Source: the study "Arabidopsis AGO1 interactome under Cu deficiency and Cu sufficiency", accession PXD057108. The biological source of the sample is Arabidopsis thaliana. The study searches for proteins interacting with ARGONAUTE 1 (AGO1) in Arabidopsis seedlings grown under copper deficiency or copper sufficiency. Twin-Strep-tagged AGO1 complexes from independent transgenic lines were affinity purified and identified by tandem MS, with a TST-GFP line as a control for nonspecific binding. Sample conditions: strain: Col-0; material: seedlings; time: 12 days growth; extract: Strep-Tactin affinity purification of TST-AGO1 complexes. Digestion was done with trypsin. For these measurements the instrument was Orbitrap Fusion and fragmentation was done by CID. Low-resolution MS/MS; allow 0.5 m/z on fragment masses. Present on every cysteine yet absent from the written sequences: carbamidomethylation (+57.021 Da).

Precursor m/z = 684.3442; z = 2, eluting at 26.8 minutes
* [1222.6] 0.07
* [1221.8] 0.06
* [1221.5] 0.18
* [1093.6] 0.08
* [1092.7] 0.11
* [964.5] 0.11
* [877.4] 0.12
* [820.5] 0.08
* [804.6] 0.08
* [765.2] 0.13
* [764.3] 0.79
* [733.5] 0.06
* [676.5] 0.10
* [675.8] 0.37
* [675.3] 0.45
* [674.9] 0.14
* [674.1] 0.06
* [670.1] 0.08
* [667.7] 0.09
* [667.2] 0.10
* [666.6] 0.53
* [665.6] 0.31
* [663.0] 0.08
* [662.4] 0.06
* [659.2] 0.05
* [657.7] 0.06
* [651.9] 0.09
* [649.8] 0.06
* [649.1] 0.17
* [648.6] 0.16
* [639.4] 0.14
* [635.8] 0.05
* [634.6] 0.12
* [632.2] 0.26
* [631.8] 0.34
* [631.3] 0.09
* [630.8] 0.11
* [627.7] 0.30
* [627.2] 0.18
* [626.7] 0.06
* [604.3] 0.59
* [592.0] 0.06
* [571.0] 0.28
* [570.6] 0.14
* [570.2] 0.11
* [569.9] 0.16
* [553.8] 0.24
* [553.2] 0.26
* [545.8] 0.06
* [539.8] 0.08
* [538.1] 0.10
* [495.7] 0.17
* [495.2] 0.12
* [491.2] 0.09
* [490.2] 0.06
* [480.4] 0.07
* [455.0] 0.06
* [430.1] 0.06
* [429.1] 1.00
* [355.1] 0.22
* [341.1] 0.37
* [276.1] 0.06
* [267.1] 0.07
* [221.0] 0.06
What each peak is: 276.1 [y_2] | 491.2 [y_4] | 553.2 [y_9++] | 604.3 [y_5] | 631.3 [b_5-H2O] | 632.2 [b_5-NH3] | 649.1 [b_5] | 675.3 [prec-H2O++] | 764.3 [b_6] | 765.2 [b_6 isotope] | 820.5 [y_7] | 877.4 [b_7] | 964.5 [b_8] | 1092.7 [b_9] | 1093.6 [b_9 isotope] | 1221.5 [b_10]
Proposed sequence: VYRETDLSQEK
Estimated confidence: 99%
Could also be: none in contention
Mods: none; Formula: C58H94N16O22; Theoretical neutral mass: 1366.6729 Da; Matched intensity: 33%; Cleavages seen: 8 of 10; Observed mass: 1366.674 Da; Residues the ladder does not order: V1-Y2, R3-E4